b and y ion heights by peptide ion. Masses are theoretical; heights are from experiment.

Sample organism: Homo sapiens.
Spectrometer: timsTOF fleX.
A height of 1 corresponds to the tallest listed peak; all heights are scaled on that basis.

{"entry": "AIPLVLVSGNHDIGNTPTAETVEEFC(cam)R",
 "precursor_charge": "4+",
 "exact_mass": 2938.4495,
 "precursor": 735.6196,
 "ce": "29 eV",
 "peak_list": [[482.218, 0.87, "y3"], [740.303, 0.23, "y5"], [839.372, 0.96, "y6"], [940.419, 0.40, "y7"], [1241.547, 1.00, "y10"]]}

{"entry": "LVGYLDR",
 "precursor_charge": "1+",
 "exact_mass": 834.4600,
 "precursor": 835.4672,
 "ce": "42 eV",
 "peak_list": [[213.160, 0.67, "b2"], [270.181, 0.56, "b3"], [403.230, 0.27, "y3"], [433.245, 0.54, "b4"], [546.329, 1.00, "b5"], [623.315, 0.46, "y5"], [661.356, 0.41, "b6"], [722.383, 0.19, "y6"]]}

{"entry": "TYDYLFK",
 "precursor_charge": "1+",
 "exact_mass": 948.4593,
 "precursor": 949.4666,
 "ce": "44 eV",
 "peak_list": [[294.181, 0.91, "y2"], [380.145, 0.76, "b3"], [543.209, 1.00, "b4"], [656.293, 0.81, "b5"], [685.356, 0.85, "y5"]]}

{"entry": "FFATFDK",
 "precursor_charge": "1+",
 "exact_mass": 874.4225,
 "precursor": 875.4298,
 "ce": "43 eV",
 "peak_list": [[262.140, 0.67, "y2"], [295.144, 0.30, "b2"], [366.181, 0.44, "b3"], [409.208, 1.00, "y3"], [467.229, 0.06, "b4"], [510.256, 0.38, "y4"], [581.293, 0.69, "y5"], [614.297, 0.30, "b5"], [728.361, 0.15, "y6"], [729.324, 0.17, "b6"]]}

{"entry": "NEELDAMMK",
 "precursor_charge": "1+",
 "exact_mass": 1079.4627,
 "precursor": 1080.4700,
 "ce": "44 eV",
 "peak_list": [[409.194, 0.61, "y3"], [480.231, 0.93, "y4"], [595.258, 1.00, "y5"], [601.246, 0.13, "b5"], [672.284, 0.68, "b6"], [708.342, 0.77, "y6"], [803.324, 0.70, "b7"], [837.384, 0.65, "y7"], [934.365, 0.46, "b8"]]}

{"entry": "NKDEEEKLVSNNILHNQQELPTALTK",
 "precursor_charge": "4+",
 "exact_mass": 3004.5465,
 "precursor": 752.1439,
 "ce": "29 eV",
 "peak_list": [[248.160, 0.87, "y2"], [361.245, 0.81, "y3"], [487.215, 0.66, "b4"], [543.277, 0.79, "b9^2+"], [621.838, 0.88, "y11^2+"], [630.382, 0.25, "y6"], [690.367, 0.85, "y12^2+"], [700.836, 0.67, "b12^2+"], [872.509, 0.56, "y8"], [873.395, 0.59, "b7"], [917.495, 1.00, "y16^2+"], [961.010, 0.64, "y17^2+"], [1000.567, 0.80, "y9"], [1128.626, 0.38, "y10"]]}

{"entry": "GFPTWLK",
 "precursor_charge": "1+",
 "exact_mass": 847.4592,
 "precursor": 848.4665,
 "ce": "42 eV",
 "peak_list": [[302.150, 0.98, "b3"], [403.198, 0.79, "b4"], [446.276, 0.70, "y3"], [589.277, 0.82, "b5"], [644.377, 0.83, "y5"], [702.361, 1.00, "b6"], [791.445, 0.87, "y6"]]}

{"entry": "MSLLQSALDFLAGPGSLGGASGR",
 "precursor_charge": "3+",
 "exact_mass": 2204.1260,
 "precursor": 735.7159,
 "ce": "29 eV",
 "peak_list": [[381.199, 0.58, "y9^2+"], [447.231, 0.56, "y5"], [504.252, 0.80, "y6"], [573.307, 0.62, "b5"], [761.390, 1.00, "y9"], [773.405, 0.84, "y17^2+"], [880.950, 0.62, "y19^2+"], [986.501, 0.42, "y12"], [1219.639, 0.30, "b11"]]}

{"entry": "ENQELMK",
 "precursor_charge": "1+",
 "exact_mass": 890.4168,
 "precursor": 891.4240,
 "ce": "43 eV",
 "peak_list": [[372.151, 0.92, "b3"], [501.194, 0.67, "b4"], [520.280, 1.00, "y4"], [614.278, 0.76, "b5"], [648.339, 0.68, "y5"], [745.319, 0.61, "b6"], [762.381, 0.59, "y6"]]}